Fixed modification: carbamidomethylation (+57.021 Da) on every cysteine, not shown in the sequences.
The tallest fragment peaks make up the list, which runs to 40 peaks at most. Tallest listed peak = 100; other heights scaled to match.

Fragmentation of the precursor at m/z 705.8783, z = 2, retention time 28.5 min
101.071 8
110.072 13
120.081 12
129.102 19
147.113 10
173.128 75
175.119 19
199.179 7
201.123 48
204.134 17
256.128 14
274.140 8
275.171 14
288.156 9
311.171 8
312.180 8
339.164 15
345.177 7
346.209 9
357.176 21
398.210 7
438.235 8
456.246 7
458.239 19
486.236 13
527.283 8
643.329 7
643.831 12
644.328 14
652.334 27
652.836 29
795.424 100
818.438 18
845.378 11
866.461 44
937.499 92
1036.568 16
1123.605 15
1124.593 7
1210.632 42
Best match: TVSSVAAPSWLHR, probability 99%
Modifications: none; Calculated mass: 1409.7415 Da; Precursor error: +0.4 ppm; Matched intensity: 65%; Bond coverage: 8 of 12; Protein match: Vigilin (HDLBP, Q00341); Position in protein: 365-377; Organism: Homo sapiens; Neutral mass: 1409.742 Da; Residues the ladder does not order: T1-V2, P8-L11
Ions assigned: 175.119 -> y1, 312.180 -> y2, 795.424 -> y6, 866.461 -> y7, 937.499 -> y8, 1036.568 -> y9, 1123.605 -> y10, 1210.632 -> y11, 201.123 -> b2, 288.156 -> b3, 357.176 -> b4-H2O, 456.246 -> b5-H2O, 527.283 -> b6-H2O, 173.128 -> a2, 256.128 -> internal APS, 274.140 -> internal VSS, 345.177 -> internal SSVA, 110.072 -> immonium H

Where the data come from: Derived from Homo sapiens. Conditions of this sample: run type: fraction series; strain: Hep3B; material: cells; health: hepatocellular carcinoma; method: Q Exactive, data-dependent LC-MS/MS; fraction: fraction 12. Fragment ions were generated by HCD.